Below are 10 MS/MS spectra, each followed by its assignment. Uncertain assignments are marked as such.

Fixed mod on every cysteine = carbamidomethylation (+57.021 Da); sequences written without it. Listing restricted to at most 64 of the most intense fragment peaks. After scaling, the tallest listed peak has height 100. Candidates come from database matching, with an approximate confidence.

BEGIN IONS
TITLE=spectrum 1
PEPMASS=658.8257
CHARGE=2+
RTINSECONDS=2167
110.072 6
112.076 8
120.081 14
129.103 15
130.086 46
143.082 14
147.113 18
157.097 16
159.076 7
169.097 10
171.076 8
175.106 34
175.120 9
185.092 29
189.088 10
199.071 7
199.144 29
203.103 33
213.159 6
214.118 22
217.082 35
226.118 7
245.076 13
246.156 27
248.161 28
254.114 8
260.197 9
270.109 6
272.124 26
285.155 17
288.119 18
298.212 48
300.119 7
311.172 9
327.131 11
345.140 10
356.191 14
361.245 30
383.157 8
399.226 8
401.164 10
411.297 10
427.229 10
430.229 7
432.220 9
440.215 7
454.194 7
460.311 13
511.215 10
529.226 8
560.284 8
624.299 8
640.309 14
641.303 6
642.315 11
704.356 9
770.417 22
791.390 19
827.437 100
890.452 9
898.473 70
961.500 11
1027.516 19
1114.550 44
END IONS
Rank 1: TTSEAGLPQGEAR
Conf.: very high
Bonds covered: 9 of 12
What each peak is: y8+ = 827.437, y9+ = 898.473, y11+ = 1114.550, int. SE = 217.082, a2+ = 175.106, b2+ = 203.103, b2-H2O+ = 185.092, y2+ = 246.156, b3-H2O+ = 272.124, y7+ = 770.417, y10+ = 1027.516, int. SEA = 288.119, y6-NH3+ = 640.309, b7-H2O+ = 642.315, int. SEAG = 345.140, int. TS = 189.088, b4-H2O+ = 401.164, y4+ = 432.220, y1+ = 175.120, int. TS-H2O = 171.076, y5+ = 560.284, b6-H2O+ = 529.226, int. PQ = 226.118, int. SE-H2O = 199.071, int. SEA-H2O = 270.109

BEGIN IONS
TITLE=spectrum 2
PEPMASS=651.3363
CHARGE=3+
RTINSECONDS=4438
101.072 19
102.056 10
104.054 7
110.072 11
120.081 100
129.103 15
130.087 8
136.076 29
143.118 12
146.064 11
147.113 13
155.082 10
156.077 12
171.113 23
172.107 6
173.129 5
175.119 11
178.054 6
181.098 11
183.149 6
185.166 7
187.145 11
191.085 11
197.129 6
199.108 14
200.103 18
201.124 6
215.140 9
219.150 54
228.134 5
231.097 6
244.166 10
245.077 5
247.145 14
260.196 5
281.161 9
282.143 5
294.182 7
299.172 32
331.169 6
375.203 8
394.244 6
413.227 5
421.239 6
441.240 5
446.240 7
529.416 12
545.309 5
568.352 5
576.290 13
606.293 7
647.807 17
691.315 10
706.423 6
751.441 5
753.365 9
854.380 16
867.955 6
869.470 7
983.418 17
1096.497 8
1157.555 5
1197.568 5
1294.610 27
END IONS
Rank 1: FVQAVIPTIEYDYTRH
Conf.: very high
Bonds covered: 12 of 15
What each peak is: F immonium = 120.081, a2+ = 219.150, int. VQA = 299.172, Y immonium = 136.076, y10+ = 1294.610, int. AV = 171.113, Q immonium = 101.072, int. QA = 200.103, y7+ = 983.418, y10++ = 647.807, y6+ = 854.380, b2+ = 247.145, int. PT = 199.108, y4+ = 576.290, int. AV-CO = 143.118, y1+ = 156.077, int. TI-CO = 187.145, H immonium = 110.072, int. PT-H2O = 181.098, y5+ = 691.315, E immonium = 102.056, int. TI = 215.140, y8+ = 1096.497, b3+ = 375.203, b4+ = 446.240, int. TI-H2O = 197.129, int. QA-CO = 172.107, int. VQ = 228.134, y3+ = 413.227, b5+ = 545.309

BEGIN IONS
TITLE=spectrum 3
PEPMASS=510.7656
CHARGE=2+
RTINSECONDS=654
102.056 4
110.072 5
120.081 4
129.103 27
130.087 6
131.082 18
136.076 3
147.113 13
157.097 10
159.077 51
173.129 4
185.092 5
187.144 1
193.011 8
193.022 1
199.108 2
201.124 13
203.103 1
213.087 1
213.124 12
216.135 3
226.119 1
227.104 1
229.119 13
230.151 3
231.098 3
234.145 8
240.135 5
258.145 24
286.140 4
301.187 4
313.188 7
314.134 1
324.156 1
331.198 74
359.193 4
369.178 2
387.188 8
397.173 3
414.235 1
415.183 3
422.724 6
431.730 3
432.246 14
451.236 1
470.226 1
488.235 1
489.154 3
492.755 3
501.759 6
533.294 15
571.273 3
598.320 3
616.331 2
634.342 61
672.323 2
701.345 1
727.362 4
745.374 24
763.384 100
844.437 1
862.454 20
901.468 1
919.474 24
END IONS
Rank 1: TGVETTTPSK
Conf.: very high
Bonds covered: 9 of 9
What each peak is: y7+ = 763.384, y3+ = 331.198, y6+ = 634.342, b2+ = 159.077, y1-H2O+ = 129.103, y7-H2O+ = 745.374, b3+ = 258.145, y9+ = 919.474, y8+ = 862.454, a2+ = 131.082, y5+ = 533.294, y4+ = 432.246, int. VE-CO = 201.124, int. VE = 229.119, y1+ = 147.113, int. GV = 157.097, y2+ = 234.145, b4+ = 387.188, y3-H2O+ = 313.188, precursor-H2O++ = 501.759, y1-NH3+ = 130.087, y8-H2O++ = 422.724, b3-H2O+ = 240.135, int. PS = 185.092, a4+ = 359.193, int. GVE = 286.140, E immonium = 102.056, y2-H2O+ = 216.135, int. ET = 231.098, y8++ = 431.730, b6-H2O+ = 571.273, a3+ = 230.151, b4-H2O+ = 369.178, y6-H2O+ = 616.331, int. TP = 199.108, b7-H2O+ = 672.323, y9-H2O+ = 901.468, b5-H2O+ = 470.226, y9-H2O++ = 451.236, int. TT = 203.103, y8-H2O+ = 844.437, y4-H2O+ = 414.235, b5+ = 488.235, int. ET-H2O = 213.087

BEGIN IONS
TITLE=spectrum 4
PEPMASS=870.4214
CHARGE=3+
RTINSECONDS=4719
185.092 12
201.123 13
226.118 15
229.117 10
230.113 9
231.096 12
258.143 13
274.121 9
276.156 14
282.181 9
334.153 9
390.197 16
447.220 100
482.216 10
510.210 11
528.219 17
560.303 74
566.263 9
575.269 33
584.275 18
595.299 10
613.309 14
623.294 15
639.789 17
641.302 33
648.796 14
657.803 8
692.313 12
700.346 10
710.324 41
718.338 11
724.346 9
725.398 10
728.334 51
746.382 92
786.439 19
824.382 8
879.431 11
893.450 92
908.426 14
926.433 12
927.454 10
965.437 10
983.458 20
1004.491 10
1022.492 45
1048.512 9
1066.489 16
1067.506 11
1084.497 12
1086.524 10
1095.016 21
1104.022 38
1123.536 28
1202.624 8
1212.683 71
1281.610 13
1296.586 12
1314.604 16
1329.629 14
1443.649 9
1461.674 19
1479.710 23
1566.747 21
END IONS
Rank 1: [Gln->pyro-Glu]-QYKEGFGHLSPTGTTEFWLGNEK
Conf.: high
Bonds covered: 12 of 22
What each peak is: y4+ = 447.220, y7+ = 893.450, y6+ = 746.382, y5+ = 560.303, y8+ = 1022.492, y20++ = 1104.022, y11++ = 641.302, y9+ = 1123.536, y13+ = 1479.710, y20-H2O++ = 1095.016, y14+ = 1566.747, y3+ = 390.197, y2+ = 276.156, int. LS = 201.123, y11+ = 1281.610, y2-H2O+ = 258.143, int. TE = 231.096, int. SP = 185.092, y8-H2O+ = 1004.491, int. FW = 334.153

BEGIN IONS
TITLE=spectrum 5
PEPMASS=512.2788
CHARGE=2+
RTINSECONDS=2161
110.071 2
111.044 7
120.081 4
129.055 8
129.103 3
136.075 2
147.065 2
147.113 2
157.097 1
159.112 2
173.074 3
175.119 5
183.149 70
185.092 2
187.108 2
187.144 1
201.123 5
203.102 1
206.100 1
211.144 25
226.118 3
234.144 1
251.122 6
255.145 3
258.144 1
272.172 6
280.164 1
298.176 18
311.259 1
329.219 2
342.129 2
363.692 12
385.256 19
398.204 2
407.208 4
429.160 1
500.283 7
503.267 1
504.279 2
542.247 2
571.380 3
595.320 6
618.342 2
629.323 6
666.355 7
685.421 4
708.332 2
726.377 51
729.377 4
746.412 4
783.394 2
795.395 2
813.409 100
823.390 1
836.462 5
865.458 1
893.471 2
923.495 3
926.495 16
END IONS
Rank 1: PISPEDLPR
Conf.: very high
Bonds covered: 8 of 8
What each peak is: y7+ = 813.409, a2+ = 183.149, y6+ = 726.377, b2+ = 211.144, y3+ = 385.256, b3+ = 298.176, y8+ = 926.495, y6++ = 363.692, y4+ = 500.283, y2+ = 272.172, y5+ = 629.323, y1+ = 175.119, int. IS = 201.123, y7++ = 407.208, y2-NH3+ = 255.145, y7-H2O++ = 398.204, int. PED = 342.129, y7-H2O+ = 795.395, int. SP = 185.092, int. SPED = 429.160, int. SP-CO = 157.097, b3-H2O+ = 280.164, precursor-H2O++ = 503.267

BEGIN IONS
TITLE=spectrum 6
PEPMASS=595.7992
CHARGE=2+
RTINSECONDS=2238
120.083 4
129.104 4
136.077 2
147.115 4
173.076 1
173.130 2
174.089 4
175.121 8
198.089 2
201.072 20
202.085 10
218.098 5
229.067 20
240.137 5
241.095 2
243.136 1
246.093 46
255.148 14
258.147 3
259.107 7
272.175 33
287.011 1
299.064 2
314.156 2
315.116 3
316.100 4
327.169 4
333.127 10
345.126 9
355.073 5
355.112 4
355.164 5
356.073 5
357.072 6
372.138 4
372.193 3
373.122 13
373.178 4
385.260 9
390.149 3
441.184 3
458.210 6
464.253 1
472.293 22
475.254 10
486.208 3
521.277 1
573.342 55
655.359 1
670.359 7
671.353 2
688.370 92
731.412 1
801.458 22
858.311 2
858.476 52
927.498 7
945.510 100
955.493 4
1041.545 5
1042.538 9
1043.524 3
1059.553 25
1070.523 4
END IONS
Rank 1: MNSGLDTSLPR
Conf.: very high
Bonds covered: 10 of 10
What each peak is: y9+ = 945.510, y6+ = 688.370, y5+ = 573.342, y8+ = 858.476, b2+ = 246.093, y2+ = 272.175, y10+ = 1059.553, y4+ = 472.293, y7+ = 801.458, b2-NH3+ = 229.067, y2-NH3+ = 255.148, b4-NH3+ = 373.122, int. NS = 202.085, b3+ = 333.127, y3+ = 385.260, y1+ = 175.121, y6-H2O+ = 670.359, int. NSG = 259.107, y9-H2O+ = 927.498, int. SGL-H2O = 240.137, a2+ = 218.098, y10-H2O+ = 1041.545, b4-H2O+ = 372.138, int. SGLD = 373.178, int. NS-CO = 174.089, b3-NH3+ = 316.100, int. NSGL = 372.193, b4+ = 390.149, int. SGL = 258.147, b5-NH3+ = 486.208, b3-H2O+ = 315.116, int. NSG-H2O = 241.095, y10-H2O++ = 521.277, y9-H2O++ = 464.253

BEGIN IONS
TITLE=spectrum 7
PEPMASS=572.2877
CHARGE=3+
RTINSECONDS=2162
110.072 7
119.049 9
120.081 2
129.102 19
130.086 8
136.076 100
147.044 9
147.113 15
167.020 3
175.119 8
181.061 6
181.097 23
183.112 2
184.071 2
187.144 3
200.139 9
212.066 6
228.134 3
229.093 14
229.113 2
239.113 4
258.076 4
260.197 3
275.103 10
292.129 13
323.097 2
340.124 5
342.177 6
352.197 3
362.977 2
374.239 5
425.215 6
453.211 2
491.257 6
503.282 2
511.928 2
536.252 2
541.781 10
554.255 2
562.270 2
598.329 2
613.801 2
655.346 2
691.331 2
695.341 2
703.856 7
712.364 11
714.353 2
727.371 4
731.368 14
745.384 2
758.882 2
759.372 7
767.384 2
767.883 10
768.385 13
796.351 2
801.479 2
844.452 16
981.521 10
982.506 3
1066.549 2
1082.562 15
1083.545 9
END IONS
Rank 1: YQNNITHLNNENLK
Conf.: very high
Bonds covered: 11 of 13
What each peak is: Y immonium = 136.076, y1-H2O+ = 129.102, y7+ = 844.452, y1+ = 147.113, y9+ = 1082.562, int. NN = 229.093, y6+ = 731.368, y13-NH3++ 13C = 768.385, b2+ = 292.129, y12++ = 712.364, y13-NH3++ = 767.883, b2-NH3+ = 275.103, y9++ = 541.781, int. NI-CO = 200.139, y1-NH3+ = 130.086, H immonium = 110.072, y12-NH3++ = 703.856, y8++ = 491.257, int. NNI = 342.177, y3+ = 374.239, int. TH = 239.113, int. NI = 228.134, y2+ = 260.197, int. ITH = 352.197, y11++ = 655.346, y13-H2O++ = 767.384, y10++ = 598.329, y4+ = 503.282

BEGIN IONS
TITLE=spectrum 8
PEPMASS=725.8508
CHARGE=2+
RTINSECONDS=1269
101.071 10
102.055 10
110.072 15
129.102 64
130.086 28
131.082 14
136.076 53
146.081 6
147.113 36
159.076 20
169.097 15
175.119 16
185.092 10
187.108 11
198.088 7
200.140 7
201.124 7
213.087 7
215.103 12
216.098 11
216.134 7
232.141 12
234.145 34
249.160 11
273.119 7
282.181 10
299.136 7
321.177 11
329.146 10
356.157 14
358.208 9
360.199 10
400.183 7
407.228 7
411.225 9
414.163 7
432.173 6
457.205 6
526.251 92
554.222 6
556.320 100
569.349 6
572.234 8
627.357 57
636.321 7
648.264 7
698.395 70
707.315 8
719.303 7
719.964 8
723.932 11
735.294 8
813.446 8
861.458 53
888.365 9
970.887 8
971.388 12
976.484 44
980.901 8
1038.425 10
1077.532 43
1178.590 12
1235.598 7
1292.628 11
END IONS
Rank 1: [Carbamyl]-DGGTTDYAAPVKGR
Conf.: low
Alternative assignments: DGGTTDYAAPVK[Carbamyl]GR (very low)
The peaks do not settle the modification site.
What each peak is, assuming the first: Y immonium = 136.076, y1+ = 175.119, y2+ = 232.141

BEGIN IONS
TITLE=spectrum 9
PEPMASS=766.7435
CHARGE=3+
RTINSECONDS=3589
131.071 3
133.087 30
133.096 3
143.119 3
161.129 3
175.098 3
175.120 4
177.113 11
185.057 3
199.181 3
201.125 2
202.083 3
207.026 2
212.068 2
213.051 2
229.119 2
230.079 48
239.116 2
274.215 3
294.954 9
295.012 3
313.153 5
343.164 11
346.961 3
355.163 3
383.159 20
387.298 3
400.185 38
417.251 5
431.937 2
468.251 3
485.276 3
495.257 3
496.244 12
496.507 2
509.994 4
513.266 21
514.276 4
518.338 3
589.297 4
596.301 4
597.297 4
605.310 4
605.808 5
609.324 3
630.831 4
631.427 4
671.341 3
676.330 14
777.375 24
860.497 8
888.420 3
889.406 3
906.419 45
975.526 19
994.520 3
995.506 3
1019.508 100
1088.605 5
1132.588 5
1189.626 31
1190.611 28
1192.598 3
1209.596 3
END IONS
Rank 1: [Acetyl]-IRWLRDNLGIIETSGDIER
Conf.: high
Bonds covered: 9 of 18
What each peak is: y9+ = 1019.508, y8+ = 906.419, int. DNLG = 400.185, y11+ = 1189.626, y7+ = 777.375, y6+ = 676.330, int. DNL = 343.164, y3+ = 417.251, y10+ = 1132.588, y1+ = 175.120, y5+ = 589.297, y8-NH3+ = 889.406, y8-H2O+ = 888.420

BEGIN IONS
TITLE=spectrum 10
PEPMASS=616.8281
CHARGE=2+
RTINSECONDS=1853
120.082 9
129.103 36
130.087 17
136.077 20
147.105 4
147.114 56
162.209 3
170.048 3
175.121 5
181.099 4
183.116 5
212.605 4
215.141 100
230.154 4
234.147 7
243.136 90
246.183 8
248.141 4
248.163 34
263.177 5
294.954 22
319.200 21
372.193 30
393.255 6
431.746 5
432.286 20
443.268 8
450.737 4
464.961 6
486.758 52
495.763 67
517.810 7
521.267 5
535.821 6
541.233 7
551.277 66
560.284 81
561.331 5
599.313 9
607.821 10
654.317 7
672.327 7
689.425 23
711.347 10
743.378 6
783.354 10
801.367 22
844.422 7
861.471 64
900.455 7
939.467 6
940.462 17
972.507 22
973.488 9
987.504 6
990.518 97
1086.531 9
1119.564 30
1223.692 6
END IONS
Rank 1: IEEGDKEIATK
Conf.: very high
Bonds covered: 9 of 10
What each peak is: a2+ = 215.141, y9+ = 990.518, b2+ = 243.136, y10++ = 560.284, y9++ = 495.763, y10-H2O++ = 551.277, y8+ = 861.471, y1+ = 147.114, y9-H2O++ = 486.758, y1-H2O+ = 129.103, y2+ = 248.163, y10+ = 1119.564, y6+ = 689.425, b7+ = 801.367, y9-H2O+ = 972.507, y3+ = 319.200, y4+ = 432.286, y1-NH3+ = 130.087, b7-H2O+ = 783.354, precursor-H2O++ = 607.821, y9-NH3+ = 973.488, b10+ = 1086.531, b6+ = 672.327, b6-H2O+ = 654.317, y5+ = 561.331, y2-H2O+ = 230.154

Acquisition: Organism: Homo sapiens. The spectra were recorded with HCD fragmentation.